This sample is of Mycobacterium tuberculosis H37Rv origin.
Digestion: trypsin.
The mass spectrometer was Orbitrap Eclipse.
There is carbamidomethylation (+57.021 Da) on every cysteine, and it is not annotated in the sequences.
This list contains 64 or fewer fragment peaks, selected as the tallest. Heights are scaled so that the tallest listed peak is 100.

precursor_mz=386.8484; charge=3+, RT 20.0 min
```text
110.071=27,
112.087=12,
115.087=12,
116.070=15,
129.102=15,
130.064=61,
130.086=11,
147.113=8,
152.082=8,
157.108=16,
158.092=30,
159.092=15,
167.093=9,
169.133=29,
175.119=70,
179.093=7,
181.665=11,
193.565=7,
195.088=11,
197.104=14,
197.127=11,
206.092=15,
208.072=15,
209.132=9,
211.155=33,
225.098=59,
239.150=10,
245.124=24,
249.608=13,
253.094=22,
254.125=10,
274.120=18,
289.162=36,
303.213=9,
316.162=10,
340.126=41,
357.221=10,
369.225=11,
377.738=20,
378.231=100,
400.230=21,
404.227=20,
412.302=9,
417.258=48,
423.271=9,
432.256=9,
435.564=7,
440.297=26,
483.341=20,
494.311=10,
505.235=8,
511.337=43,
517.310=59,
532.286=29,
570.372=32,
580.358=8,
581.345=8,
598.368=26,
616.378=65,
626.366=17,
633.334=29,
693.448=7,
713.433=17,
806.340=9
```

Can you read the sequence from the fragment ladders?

Neutral precursor mass: 1157.523 Da, from m/z 386.8484 at charge 3+.

y-ion series, C-terminus onward, starting at 19.018 (water plus a proton):
y1 147.113: +128.095 = K
y2 303.213: +156.100 = R
y3 417.258: +114.045 = N
y4 532.286: +115.028 = D
y5 633.334: +101.048 = T
Delta (MH+ - last y): 525.20 = an open gap

b series, reading in from the N-terminus, initial value a proton (1.007):
b2 225.098: +224.091 = tentatively H + S, order unknown
b3 340.126: +115.028 = D

From b 340.126, y 633.334 and the neutral mass: 186.08 = W

Partial sequence: (224.091 Da)DWTDNRK.

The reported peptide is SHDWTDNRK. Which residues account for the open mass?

Gap 224.091 -> SH (224.091)
The peptide's calculated mass is 1157.521 Da.

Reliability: 99%
Assignments: immonium H = 110.071; immonium R-NH3 = 112.087; y1-H2O = 129.102; y1-NH3 = 130.086; y1 = 147.113; immonium W = 159.092; a2 = 197.104; y3^2+ = 209.132; b2 = 225.098; y2 = 303.213; b3 = 340.126; y3-NH3 = 400.230; y3 = 417.258; y4 = 532.286; y5 = 633.334
Probably mixed in: RVLAASR/2 at m/z 386.74, with y1 = 175.119; y4 = 404.227; b4 = 440.297; b5 = 511.337; y5 = 517.310; b6 = 598.368; y6 = 616.378